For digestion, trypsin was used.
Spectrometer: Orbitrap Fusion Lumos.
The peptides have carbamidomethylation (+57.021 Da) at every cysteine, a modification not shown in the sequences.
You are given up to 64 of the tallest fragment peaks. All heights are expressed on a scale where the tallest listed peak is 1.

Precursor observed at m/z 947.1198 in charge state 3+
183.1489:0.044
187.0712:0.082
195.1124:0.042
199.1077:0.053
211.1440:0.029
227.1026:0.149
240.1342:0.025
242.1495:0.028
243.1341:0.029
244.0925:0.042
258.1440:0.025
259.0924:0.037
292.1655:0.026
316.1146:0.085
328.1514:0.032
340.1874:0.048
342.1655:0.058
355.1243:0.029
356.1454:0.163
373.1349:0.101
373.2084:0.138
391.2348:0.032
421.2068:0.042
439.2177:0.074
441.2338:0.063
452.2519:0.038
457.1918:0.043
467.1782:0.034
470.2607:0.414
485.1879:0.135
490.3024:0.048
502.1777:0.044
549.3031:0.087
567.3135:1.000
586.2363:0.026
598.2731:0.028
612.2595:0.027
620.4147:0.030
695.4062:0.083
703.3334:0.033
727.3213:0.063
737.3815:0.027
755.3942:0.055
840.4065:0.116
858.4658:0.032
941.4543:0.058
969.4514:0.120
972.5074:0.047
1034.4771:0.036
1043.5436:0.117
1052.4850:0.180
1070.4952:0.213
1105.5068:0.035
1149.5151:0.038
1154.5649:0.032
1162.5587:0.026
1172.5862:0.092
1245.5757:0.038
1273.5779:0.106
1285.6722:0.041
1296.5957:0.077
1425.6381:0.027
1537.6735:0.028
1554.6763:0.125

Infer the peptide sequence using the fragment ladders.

The neutral mass calculated from the precursor m/z 947.1198 and charge 3+ is 2838.338 Da.

y-ion series, C-terminus onward, starting at 19.018 (water plus a proton):
y(n) 373.2084: +354.1906 = an unresolved gap
y(n) 470.2607: +97.0523 = P
y(n) 567.3135: +97.0528 = P
y(n) 695.4062: +128.0927 = K
y(n) 858.4658: +163.0596 = Y
y(n) 972.5074: +114.0416 = N
y(n) 1043.5436: +71.0362 = A
y(n) 1172.5862: +129.0426 = E
y(n) 1285.6722: +113.0860 = L/I
MH+ minus the last y ion: 1553.67 = an unresolved gap

b series, read from the N-terminus, starting from a proton (1.007):
b(n) 187.0712: +186.0639 = a gap that fits W, or A + D, or E + G (order open)
b(n) 316.1146: +129.0434 = E
b(n) 373.1349: +57.0203 = G
b(n) 502.1777: +129.0428 = E
b(n) 727.3213: +225.1436 = a gap that fits K + P (order open)
b(n) 840.4065: +113.0852 = L/I
b(n) 969.4514: +129.0449 = E
b(n) 1070.4952: +101.0438 = T
b(n) 1296.5957: +226.1005 = a gap that fits E + P (order open)
b(n) 1425.6381: +129.0424 = E
b(n) 1554.6763: +129.0382 = E

From these steps alone: [186.0639]EGE[225.1436]LET[226.1005]EELEANYKPP[354.1906]. Any L could be I.

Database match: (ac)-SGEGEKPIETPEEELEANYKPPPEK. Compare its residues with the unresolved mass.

186.0639: (ac)-SG, 186.064 by calculation
225.1436: KP, 225.148 by calculation
226.1005: PE, 226.095 by calculation
354.1906: PEK, 354.190 by calculation
Its calculated mass is 2838.345 Da, and the precursor gives 2838.338.

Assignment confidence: 0.99
Peak annotations: 183.1489 (PI-CO internal) | 187.0712 (b2) | 195.1124 (PP internal) | 199.1077 (TP internal) | 211.1440 (PI internal) | 227.1026 (PE internal) | 243.1341 (IE internal) | 244.0925 (GEG internal) | 258.1440 (y2-H2O) | 259.0924 (EE internal) | 292.1655 (YK internal) | 316.1146 (b3) | 328.1514 (ETP internal) | 340.1874 (PIE internal) | 355.1243 (b4-H2O) | 356.1454 (PEE internal) | 373.1349 (b4) | 373.2084 (y3) | 421.2068 (PPPE internal) | 441.2338 (PIET internal) | 452.2519 (y4-H2O) | 457.1918 (ETPE internal) | 470.2607 (y4) | 485.1879 (PEEE internal) | 502.1777 (b5) | 549.3031 (y5-H2O) | 567.3135 (y5) | 598.2731 (PEEEL internal) | 612.2595 (b6-H2O) | 695.4062 (y6) | 727.3213 (b7) | 840.4065 (b8) | 858.4658 (y7) | 941.4543 (precursor-NH3^3) | 969.4514 (b9) | 972.5074 (y8) | 1043.5436 (y9) | 1052.4850 (b10-H2O) | 1070.4952 (b10) | 1154.5649 (y10-H2O) | 1172.5862 (y10) | 1285.6722 (y11) | 1296.5957 (b12) | 1425.6381 (b13) | 1554.6763 (b14)